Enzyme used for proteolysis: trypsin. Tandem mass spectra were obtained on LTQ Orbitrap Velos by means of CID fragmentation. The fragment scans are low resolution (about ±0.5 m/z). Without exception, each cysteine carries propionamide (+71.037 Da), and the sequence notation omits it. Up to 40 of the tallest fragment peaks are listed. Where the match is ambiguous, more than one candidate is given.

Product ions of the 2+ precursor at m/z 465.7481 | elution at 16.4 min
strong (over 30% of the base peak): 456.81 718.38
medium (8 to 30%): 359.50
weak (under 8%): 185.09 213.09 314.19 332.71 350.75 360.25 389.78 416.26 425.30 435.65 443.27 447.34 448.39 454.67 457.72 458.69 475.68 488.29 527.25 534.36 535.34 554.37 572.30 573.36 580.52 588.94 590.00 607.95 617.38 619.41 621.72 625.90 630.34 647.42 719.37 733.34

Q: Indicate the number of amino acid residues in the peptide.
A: The peptide has 8 residues.

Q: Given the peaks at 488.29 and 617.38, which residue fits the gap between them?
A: For a gap of 129.09, the match is glutamate (E), with residue mass 129.04.

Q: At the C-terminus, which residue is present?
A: That is arginine (R).

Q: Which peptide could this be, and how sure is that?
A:
1) VLTEEPSR: 0.99

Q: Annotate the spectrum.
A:
185.09 a2
213.09 b2
314.19 b3
359.50 y6^2+
456.81 precursor-H2O^2+
488.29 y4
572.30 b5
573.36 b5 isotope
617.38 y5
718.38 y6
719.37 y6 isotope

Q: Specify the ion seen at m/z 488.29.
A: The peak at m/z 488.29 is assigned to y4, which represents the last 4 residues (EPSR), charge 1+.